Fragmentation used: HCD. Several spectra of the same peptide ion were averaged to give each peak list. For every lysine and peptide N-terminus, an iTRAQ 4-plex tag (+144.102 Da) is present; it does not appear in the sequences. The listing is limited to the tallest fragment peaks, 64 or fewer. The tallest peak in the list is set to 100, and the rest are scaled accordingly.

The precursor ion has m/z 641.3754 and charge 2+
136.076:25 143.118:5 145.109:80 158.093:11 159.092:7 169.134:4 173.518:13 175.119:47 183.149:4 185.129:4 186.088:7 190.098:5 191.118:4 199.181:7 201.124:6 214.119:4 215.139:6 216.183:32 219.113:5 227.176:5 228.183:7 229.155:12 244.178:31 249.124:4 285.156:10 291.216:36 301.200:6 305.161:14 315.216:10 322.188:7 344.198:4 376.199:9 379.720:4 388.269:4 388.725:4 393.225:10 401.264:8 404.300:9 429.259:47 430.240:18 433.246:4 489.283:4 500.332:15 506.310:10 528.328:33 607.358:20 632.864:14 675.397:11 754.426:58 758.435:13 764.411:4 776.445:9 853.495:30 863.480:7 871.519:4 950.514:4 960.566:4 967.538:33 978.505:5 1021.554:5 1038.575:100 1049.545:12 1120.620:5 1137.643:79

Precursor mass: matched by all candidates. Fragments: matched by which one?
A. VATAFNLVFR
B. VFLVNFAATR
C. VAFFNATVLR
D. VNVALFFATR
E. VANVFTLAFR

E
Matching the b and y ions to the spectrum gives 7 for A, 3 for B, 5 for C, 5 for D and 16 for E.

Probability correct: 0.99
Peak assignments:
145.109  tag ion
158.093  y1-NH3
175.119  y1
185.129  int LA
186.088  int AN
191.118  int AF-CO
214.119  int NV
215.139  int TL
216.183  a1
219.113  int AF
244.178  b1
249.124  int FT
285.156  int ANV
305.161  y2-NH3
315.216  b2
322.188  y2
376.199  y3-NH3
393.225  y3
401.264  a3
429.259  b3
433.246  int FTLA
489.283  y4-NH3
500.332  a4
506.310  y4
528.328  b4
607.358  y5
632.864  parent-NH3²⁺
675.397  b5
754.426  y6
758.435  b6-H2O
776.445  b6
853.495  y7
871.519  b7-H2O
950.514  y8-NH3
960.566  b8
967.538  y8
1021.554  y9-NH3
1038.575  y9